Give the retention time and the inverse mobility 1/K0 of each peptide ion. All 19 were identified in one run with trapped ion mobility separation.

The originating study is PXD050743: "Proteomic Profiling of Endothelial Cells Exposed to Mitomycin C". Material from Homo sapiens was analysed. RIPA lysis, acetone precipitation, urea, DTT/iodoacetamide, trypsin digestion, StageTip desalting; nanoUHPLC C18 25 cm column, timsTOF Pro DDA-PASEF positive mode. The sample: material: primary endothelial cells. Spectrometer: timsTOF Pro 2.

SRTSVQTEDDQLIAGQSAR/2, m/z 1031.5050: 16.1 min, 1/K0 1.175
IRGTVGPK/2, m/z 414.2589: 6.5 min, 1/K0 0.821
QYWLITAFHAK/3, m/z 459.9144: 46.5 min, 1/K0 0.799
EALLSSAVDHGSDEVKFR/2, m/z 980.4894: 29.3 min, 1/K0 1.264
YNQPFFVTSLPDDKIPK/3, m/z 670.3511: 46.1 min, 1/K0 0.976
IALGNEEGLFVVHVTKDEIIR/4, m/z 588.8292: 50.1 min, 1/K0 0.877
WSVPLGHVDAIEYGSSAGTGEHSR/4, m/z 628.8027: 37.9 min, 1/K0 0.954
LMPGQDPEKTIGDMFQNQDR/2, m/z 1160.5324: 42.5 min, 1/K0 1.253
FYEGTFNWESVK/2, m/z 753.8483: 41.3 min, 1/K0 1.018
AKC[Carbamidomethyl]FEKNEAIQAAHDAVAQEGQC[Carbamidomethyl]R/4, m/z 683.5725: 19.5 min, 1/K0 0.941
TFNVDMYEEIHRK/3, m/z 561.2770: 26.4 min, 1/K0 0.825
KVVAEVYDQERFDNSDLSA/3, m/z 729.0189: 27.7 min, 1/K0 0.901
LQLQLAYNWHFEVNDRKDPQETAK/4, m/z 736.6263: 43.3 min, 1/K0 0.956
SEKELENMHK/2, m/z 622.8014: 6.9 min, 1/K0 0.944
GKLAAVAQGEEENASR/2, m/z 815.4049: 11.1 min, 1/K0 1.053
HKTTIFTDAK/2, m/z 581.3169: 9.3 min, 1/K0 0.934
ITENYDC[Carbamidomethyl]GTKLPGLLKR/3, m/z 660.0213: 27.4 min, 1/K0 0.952
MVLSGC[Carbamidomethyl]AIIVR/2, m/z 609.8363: 36.9 min, 1/K0 0.943
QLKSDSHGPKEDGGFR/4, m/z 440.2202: 7.2 min, 1/K0 0.831